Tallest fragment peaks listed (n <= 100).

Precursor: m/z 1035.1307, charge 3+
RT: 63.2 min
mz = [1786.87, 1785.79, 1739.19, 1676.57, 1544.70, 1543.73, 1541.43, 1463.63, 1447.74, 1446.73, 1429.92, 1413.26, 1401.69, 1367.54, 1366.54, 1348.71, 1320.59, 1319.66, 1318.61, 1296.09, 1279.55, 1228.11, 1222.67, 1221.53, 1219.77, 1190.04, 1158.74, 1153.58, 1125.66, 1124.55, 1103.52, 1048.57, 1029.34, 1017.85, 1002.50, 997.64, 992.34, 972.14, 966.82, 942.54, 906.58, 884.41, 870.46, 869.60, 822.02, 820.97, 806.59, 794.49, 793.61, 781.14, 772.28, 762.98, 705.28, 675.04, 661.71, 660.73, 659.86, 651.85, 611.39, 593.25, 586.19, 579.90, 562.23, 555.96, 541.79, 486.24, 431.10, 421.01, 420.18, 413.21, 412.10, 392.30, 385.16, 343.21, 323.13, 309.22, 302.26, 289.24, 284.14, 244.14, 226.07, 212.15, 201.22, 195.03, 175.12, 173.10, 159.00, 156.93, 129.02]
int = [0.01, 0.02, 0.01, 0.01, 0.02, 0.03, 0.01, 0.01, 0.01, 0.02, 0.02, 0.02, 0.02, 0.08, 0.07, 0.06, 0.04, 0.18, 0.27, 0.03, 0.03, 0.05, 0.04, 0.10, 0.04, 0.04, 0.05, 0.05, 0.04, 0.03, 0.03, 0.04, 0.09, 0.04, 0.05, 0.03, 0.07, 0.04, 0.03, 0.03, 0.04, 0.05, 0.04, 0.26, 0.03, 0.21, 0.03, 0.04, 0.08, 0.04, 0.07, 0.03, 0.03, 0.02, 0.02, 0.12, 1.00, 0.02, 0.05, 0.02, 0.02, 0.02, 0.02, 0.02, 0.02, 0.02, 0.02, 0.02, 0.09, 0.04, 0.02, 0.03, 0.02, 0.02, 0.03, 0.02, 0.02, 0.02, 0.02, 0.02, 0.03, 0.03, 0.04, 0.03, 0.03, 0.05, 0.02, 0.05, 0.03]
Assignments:
y1: 175.12
y2: 289.24
y6: 705.28
y8: 906.58
y10: 1124.55
y11: 1221.53
y11++: 611.39
y12: 1318.61
y12++: 659.86
y13: 1446.73
y14: 1543.73
y15++: 820.97
y16++: 869.60
y23++: 1228.11
y26++: 1401.69
b2: 201.22
b4: 431.10
b5: 562.23
b12: 1279.55
b13: 1366.54
b14: 1463.63
b17: 1785.79
b3-H2O: 284.14
b4-H2O: 413.21
a2: 173.10
parent-H2O+++: 1029.34
y11 isotope: 1222.67
y12 isotope: 1319.66
b13 isotope: 1367.54
y13 isotope: 1447.74
y14 isotope: 1544.70
b17 isotope: 1786.87
Peptide call: SLTEMSSDFGHSSPPPQPPSMNSLSSENR
P(correct): 99%
Modifications: none; Share of listed intensity explained: 60%; Backbone bonds with an ion: 17 of 28; Protein match: Ubiquitin carboxyl-terminal hydrolase CYLD (Cyld, Q80TQ2); Taxon: Mus musculus; Measured neutral mass: 3102.370 Da

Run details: The analysed material came from Mus musculus. The protein sample was treated with trypsin for digestion. For these measurements the instrument was Orbitrap Fusion and fragmentation was done by HCD. Fragment masses are of low resolution, good to about 0.5 m/z.